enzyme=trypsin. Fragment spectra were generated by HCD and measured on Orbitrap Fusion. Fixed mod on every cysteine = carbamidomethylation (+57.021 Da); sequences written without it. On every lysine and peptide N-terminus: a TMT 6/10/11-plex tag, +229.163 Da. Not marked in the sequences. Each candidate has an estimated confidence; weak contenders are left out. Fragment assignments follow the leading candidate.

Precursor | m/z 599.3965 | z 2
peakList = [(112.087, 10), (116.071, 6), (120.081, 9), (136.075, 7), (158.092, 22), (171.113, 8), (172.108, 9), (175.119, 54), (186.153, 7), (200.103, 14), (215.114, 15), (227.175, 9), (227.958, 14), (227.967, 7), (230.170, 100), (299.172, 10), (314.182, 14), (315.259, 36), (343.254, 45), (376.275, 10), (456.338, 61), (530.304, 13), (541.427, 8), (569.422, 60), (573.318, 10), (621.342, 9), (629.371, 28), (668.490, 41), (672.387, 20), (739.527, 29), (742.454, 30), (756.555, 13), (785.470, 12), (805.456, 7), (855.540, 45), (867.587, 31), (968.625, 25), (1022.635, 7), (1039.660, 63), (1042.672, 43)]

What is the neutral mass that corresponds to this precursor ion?
First m/z − 1.00728, then × 2: 1196.778 Da.

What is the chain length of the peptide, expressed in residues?
9 residues long.

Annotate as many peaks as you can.
112.087: R-NH3 immonium; 158.092: y1-NH3; 171.113: int VA; 172.108: int AQ-CO; 175.119: y1; 200.103: int AQ; 215.114: y2-NH3; 227.175: int LI; 230.170: intact tag; 299.172: int VAQ; 314.182: y3-NH3; 315.259: a1; 343.254: b1; 456.338: b2; 530.304: y5; 541.427: a3; 569.422: b3; 629.371: y6; 668.490: b4; 739.527: b5; 742.454: y7; 855.540: y8; 867.587: b6

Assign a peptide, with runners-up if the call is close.
1. LLIVAQVGR - 99%

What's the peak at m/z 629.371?
Ion: y6. m/z: 629.371. Corresponds to the last 6 residues (VAQVGR), charge 1+.